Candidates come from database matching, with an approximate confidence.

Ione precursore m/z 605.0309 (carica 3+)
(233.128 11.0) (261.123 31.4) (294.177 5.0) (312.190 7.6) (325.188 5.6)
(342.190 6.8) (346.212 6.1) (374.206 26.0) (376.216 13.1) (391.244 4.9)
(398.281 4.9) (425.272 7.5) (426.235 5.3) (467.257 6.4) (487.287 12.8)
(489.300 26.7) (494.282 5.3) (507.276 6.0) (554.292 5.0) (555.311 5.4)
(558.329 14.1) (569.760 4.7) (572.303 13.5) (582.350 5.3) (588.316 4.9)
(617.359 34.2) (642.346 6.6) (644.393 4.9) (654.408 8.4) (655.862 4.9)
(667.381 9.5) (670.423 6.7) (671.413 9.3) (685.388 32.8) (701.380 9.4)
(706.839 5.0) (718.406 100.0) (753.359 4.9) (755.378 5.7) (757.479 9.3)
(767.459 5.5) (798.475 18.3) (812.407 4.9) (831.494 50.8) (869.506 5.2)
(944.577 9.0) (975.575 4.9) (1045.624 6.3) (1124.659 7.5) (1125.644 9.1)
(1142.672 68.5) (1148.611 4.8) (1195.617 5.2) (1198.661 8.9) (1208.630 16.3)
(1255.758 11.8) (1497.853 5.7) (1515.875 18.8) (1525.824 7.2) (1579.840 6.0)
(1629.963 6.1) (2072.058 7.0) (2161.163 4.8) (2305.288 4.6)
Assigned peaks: internal-PY-28 = 233.13 | internal-PY = 261.12 | internal-IPT = 312.19 | internal-IPY = 374.21 | y3 = 376.22 | internal-IPTL = 425.27 | internal-IIPY = 487.29 | y4 = 489.30 | b5 = 558.33 | internal-PYIPT = 572.30 | y5 = 617.36 | b6 = 671.41 | internal-PYIPTL = 685.39 | y6-17 = 701.38 | y6 = 718.41 | y7 = 831.49 | b8 = 869.51 | y8 = 944.58 | y9 = 1045.62 | y10-18 = 1124.66 | y10-17 = 1125.64 | y10 = 1142.67 | y11 = 1255.76 | y13-18 = 1497.85 | y13 = 1515.88
Putative peptide: AIIPYIPTLITQLTQK
Confidence: very strong
Modifications: none | Chemical formula: C86H145N19O23 | Calculated mass: 1812.0761 Da | Precursor error: -2.9 ppm | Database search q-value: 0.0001 | From protein: Exportin-2 (Cse1l, Q9ERK4) | Protein positions: 586-601 | Measured neutral mass: 1812.071 Da

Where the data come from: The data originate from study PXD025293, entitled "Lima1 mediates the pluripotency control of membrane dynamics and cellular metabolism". Sampled organism(s): Mus musculus. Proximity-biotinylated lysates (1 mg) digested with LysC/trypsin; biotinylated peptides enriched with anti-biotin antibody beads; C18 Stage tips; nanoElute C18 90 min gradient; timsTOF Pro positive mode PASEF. Sample details: treatment: proximity-dependent biotinylation of Lima1 interactors; extract: anti-biotin antibody enrichment of biotinylated peptides. Protein cleavage by trypsin. Spectrometer: timsTOF Pro. Note that fragments of known charge are reported as if singly charged.